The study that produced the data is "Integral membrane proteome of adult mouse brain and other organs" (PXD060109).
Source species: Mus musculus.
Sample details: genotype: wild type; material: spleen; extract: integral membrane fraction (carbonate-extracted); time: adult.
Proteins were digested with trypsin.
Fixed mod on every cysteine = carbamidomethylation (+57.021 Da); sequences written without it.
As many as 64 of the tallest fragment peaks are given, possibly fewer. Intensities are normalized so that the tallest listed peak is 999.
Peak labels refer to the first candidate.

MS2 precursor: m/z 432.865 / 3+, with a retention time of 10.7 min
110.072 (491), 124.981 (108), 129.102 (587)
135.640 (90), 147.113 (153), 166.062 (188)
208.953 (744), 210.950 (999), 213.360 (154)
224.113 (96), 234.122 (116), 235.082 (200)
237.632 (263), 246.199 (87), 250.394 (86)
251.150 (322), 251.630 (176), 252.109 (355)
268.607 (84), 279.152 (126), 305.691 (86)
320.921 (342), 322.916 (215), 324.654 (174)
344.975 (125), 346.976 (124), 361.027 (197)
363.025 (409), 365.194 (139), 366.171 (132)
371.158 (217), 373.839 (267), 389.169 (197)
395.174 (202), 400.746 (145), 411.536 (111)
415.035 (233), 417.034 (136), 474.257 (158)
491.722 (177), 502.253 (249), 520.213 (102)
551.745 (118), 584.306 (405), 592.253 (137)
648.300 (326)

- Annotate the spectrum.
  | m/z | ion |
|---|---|
| 147.11 | y1 +K |
| 648.30 | y5 |
| 324.65 | y5++ |
| 592.25 | y9++ |
| 395.17 | y9+++ |
| 251.15 | b2 +IH |
| 365.19 | b3 +N |
| 502.25 | b4 +H |
| 251.63 | b4++ |
| 129.10 | y1-H2O |
| 584.31 | y5-CH4SO |
| 389.17 | y6-H2O++ |
| 474.26 | a4 |
| 110.07 | imm H |

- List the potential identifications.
  1) IHNHM(ox)PEM(ox)QK, probability 99%